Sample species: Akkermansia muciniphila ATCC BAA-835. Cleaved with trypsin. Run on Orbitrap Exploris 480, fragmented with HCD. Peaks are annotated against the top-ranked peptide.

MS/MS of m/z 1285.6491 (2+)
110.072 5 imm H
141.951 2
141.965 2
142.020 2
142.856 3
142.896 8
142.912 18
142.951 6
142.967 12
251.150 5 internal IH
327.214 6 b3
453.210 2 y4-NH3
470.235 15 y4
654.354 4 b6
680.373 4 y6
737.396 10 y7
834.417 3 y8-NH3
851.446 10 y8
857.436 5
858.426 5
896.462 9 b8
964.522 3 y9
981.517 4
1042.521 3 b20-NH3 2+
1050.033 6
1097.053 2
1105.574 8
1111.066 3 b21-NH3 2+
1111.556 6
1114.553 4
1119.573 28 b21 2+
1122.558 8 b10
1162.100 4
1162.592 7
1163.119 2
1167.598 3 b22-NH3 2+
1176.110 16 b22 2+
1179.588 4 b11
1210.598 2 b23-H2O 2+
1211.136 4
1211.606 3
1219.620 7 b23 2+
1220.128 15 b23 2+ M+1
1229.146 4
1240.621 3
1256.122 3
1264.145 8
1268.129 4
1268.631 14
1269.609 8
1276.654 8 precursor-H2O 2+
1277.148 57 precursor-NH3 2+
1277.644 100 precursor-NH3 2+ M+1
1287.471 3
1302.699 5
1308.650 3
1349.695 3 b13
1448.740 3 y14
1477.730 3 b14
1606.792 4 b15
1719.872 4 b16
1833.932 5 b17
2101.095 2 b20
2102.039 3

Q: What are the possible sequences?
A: AVRPTEQNPEGGIQEINGPIHISN
Match confidence: almost certain

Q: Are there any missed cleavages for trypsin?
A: None present.

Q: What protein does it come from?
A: Large ribosomal subunit protein uL24 (rplX, B2UQM2), residues 47 to 70.

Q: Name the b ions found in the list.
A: b3, b6, b8, b10, b11, b13, b14, b15, b16, b17, b20, b21, b22 and b23.